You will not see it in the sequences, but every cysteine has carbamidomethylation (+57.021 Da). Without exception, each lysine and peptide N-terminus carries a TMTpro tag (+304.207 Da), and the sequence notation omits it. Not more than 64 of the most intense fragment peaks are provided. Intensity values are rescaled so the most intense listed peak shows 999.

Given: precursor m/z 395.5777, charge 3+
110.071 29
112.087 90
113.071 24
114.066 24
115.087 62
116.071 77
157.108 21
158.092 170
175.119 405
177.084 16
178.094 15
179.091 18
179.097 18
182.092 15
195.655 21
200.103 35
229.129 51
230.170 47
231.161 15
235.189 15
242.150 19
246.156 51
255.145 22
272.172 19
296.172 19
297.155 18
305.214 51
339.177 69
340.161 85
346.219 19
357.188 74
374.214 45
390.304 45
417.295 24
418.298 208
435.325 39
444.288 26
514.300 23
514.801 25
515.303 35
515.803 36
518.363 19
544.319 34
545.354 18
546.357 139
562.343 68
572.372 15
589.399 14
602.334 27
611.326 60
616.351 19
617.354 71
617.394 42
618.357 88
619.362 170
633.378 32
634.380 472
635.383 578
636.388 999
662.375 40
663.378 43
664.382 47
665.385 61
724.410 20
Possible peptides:
#1 RIPQNPR: 0.90
PTMs: only the fixed ones | Calculated monoisotopic mass: 1183.7110 Da | Error: +0.2 ppm | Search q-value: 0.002 | Source protein: Centrosomal protein of 41 kDa (CEP41, Q9BYV8) | Location: 16-22 | Neutral mass: 1183.711 Da | Order not shown by the fragments: P3-N5
Ions assigned:
  175.119 y(1) +R
  272.172 y(2) +P
  611.326 y(5) +PQN
  724.410 y(6) +I
  231.161 b(1)++ +R
  157.108 y(1)-H2O
  158.092 y(1)-NH3
  255.145 y(2)-NH3
  112.087 immonium R-NH3
  305.214 intact tag

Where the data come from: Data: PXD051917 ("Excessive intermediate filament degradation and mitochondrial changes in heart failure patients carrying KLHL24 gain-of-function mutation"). The sample originates from Homo sapiens. Digestion enzyme: trypsin. The instrument in this experiment was Orbitrap Exploris 480; ions were fragmented by HCD.